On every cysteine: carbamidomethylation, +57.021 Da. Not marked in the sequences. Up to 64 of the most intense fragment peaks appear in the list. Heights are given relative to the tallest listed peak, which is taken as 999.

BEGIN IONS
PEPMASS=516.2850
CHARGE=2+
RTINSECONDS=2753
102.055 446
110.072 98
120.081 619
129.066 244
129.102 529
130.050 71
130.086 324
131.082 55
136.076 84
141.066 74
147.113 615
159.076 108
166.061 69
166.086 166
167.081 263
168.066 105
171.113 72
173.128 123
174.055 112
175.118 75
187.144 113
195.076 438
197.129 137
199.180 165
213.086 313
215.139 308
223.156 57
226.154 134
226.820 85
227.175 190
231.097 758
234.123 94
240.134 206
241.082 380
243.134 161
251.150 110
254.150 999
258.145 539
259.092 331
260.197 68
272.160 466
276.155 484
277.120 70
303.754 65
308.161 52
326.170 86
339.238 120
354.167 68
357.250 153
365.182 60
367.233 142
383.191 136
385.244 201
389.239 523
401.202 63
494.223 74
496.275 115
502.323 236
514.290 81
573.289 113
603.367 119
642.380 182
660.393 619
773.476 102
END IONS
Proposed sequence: EEIGTLLEK (confidence 99%)
PTMs: none; Chemical formula: C45H78N10O17; Calculated monoisotopic mass: 1030.5546 Da; Explained intensity: 66%; Neutral mass: 1030.555 Da; Residues the ladder does not order: none
Peak identities: 102.055 a1 | 129.102 y1-H2O | 130.086 y1-NH3 | 131.082 internal GT-CO | 141.066 internal GT-H2O | 147.113 y1 | 159.076 internal GT | 171.113 internal IG | 187.144 internal TL-CO | 197.129 internal TL-H2O | 199.180 internal LL-CO | 215.139 internal TL | 227.175 internal LL | 231.097 a2 | 241.082 b2-H2O | 243.134 internal EI | 254.150 internal IGT-H2O | 258.145 y2-H2O | 259.092 b2 | 272.160 internal IGT | 276.155 y2 | 354.167 b3-H2O | 385.244 internal IGTL | 389.239 y3 | 401.202 internal EIGT | 502.323 y4 | 603.367 y5 | 642.380 y6-H2O | 660.393 y6 | 773.476 y7

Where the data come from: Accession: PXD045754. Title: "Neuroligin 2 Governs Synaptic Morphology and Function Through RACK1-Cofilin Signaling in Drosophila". Origin (species): Drosophila melanogaster. Recorded for this sample: extract: affinity pull-down. The proteins had been digested by trypsin. Instrument: Q Exactive (fragmentation by HCD).